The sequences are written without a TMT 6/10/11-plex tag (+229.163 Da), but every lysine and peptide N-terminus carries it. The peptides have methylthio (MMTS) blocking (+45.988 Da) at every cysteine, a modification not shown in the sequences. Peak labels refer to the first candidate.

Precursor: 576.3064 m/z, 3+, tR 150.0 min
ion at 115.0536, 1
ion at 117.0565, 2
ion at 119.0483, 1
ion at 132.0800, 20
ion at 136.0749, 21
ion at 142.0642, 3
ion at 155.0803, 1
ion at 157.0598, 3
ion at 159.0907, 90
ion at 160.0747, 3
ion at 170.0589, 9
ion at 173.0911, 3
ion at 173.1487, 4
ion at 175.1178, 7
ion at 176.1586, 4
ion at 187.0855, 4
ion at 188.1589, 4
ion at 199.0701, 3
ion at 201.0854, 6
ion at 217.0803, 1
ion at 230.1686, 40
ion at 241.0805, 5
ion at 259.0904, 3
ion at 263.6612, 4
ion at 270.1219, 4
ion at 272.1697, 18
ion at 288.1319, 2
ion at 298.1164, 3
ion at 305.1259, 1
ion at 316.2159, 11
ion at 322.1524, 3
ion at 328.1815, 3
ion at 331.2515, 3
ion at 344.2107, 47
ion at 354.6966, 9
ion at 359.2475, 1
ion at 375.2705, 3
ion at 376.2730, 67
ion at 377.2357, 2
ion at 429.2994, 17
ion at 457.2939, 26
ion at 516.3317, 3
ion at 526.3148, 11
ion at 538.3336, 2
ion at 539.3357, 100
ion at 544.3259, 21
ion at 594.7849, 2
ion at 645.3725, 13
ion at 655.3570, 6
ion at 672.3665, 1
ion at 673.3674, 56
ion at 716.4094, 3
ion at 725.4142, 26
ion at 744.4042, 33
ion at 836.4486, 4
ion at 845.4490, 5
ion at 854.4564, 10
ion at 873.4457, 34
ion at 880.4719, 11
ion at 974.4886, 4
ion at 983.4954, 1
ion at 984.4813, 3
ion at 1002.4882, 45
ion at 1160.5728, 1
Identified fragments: 136.0749 [immonium Y], 159.0907 [immonium W], 173.0911 [EA-CO internal], 199.0701 [SE-H2O internal], 201.0854 [EA internal], 217.0803 [SE internal], 230.1686 [whole tag], 241.0805 [EE-H2O internal], 259.0904 [EE internal], 316.2159 [a1+], 344.2107 [b1+], 354.6966 [y3-NH3++], 359.2475 [y1-NH3+], 376.2730 [y1+], 429.2994 [a2+], 457.2939 [b2+], 516.3317 [a3+], 526.3148 [b3-H2O+], 539.3357 [y2+], 544.3259 [b3+], 645.3725 [a4+], 655.3570 [b4-H2O+], 673.3674 [b4+], 716.4094 [a5+], 725.4142 [y3+], 744.4042 [b5+], 836.4486 [y4-H2O+], 845.4490 [a6+], 854.4564 [y4+], 873.4457 [b6+], 974.4886 [a7+], 983.4954 [y5+], 984.4813 [b7-H2O+], 1002.4882 [b7+]
Interpretation: NISEAEEWYK - firm
Mods: only the fixed ones; Chemical formula: C73[13C]8H121N15[15N]2O24; Precursor error: -0.3 ppm; Matched intensity: 85%; Bonds covered: 9 of 9; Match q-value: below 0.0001; Measured neutral mass: 1725.897 Da

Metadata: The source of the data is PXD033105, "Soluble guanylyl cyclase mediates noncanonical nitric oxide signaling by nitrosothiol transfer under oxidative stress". Species in the dataset: Mus musculus and Rattus norvegicus. Proteolysis was carried out with trypsin. The instrument in this experiment was Q Exactive HF.